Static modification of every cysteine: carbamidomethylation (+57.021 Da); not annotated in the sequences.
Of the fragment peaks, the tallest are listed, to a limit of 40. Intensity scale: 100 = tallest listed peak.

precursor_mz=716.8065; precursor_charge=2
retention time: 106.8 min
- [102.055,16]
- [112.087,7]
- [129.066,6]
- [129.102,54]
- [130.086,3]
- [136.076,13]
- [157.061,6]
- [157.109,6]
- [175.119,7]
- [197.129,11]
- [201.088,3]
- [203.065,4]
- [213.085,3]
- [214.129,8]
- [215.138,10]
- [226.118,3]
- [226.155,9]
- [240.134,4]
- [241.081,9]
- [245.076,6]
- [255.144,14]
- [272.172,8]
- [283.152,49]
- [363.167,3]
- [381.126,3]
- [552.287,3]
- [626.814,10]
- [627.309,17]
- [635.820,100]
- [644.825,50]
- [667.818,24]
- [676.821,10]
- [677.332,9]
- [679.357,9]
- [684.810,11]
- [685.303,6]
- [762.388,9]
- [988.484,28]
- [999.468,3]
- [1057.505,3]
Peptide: RGS[+79.9663]PEM[+15.9949]PFYPR (very strong)
Molecular formula: C60H90N17O20PS
Monoisotopic mass: 1431.6006 Da
Share of listed intensity explained: 38%
Bonds covered: 5 of 10
Protein match: PR domain zinc finger protein 1 (PRDM1, O75626)
Protein's organism: Homo sapiens
Order not shown by the fragments: R1-G2, P4-M6, P7-Y9
Peak annotations:
175.119,y1+ +R
272.172,y2+ +P
679.357,y5+ +PFY
214.129,b2+ +RG
381.126,b3+ +S[+79.9663]
157.109,y1-H2O+
255.144,y2-NH3+
762.388,y6-CH4SO+
988.484,y8-CH4SO+
283.152,b3-H3PO4+
667.818,precursor-H3PO4++
684.810,precursor-CH4SO++
102.055,E immonium
112.087,R-NH3 immonium
136.076,Y immonium

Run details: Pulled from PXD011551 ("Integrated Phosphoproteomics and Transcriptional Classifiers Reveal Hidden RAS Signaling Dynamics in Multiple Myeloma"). Species sampled: Homo sapiens. Recorded for this sample: health: multiple myeloma; strain: MM.1S; extract: phosphopeptide enrichment (Fe3+-IMAC). Proteins were subjected to digestion with trypsin. Acquisition details: instrument Q Exactive Plus, fragmentation HCD.